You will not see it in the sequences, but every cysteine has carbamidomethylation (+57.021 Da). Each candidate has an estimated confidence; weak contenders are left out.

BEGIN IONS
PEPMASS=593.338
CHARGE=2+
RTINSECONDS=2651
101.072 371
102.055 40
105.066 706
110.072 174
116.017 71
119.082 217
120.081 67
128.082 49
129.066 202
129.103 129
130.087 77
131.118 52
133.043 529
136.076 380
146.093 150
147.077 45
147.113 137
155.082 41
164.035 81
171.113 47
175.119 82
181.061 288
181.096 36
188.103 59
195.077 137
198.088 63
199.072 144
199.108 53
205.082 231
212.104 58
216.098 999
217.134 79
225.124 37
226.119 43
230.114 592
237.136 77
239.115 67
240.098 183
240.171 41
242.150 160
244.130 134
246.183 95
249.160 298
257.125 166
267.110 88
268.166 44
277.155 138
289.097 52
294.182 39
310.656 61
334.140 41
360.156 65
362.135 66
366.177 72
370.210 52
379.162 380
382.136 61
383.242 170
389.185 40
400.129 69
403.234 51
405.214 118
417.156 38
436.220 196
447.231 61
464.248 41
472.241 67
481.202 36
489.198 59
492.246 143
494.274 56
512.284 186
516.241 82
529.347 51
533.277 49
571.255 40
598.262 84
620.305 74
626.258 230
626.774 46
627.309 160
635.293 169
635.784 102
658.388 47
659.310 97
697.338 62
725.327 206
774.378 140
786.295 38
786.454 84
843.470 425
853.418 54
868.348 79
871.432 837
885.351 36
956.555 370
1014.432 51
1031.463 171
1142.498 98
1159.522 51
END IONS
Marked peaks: y1 +R 175.119, y5 529.347, y6 +E 658.388, y8 +GA 786.454, y9 +G 843.470, y10 +I 956.555, b2 +TQ 230.114, b2-H2O 212.104, Imm-Q 101.072, Imm-E 102.055
Leading candidate: TQIGGAEALVAR, medium
Precursor neutral mass: 1184.661 Da

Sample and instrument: The digest was prepared with trypsin. Instrument: Q Exactive; fragmentation: HCD.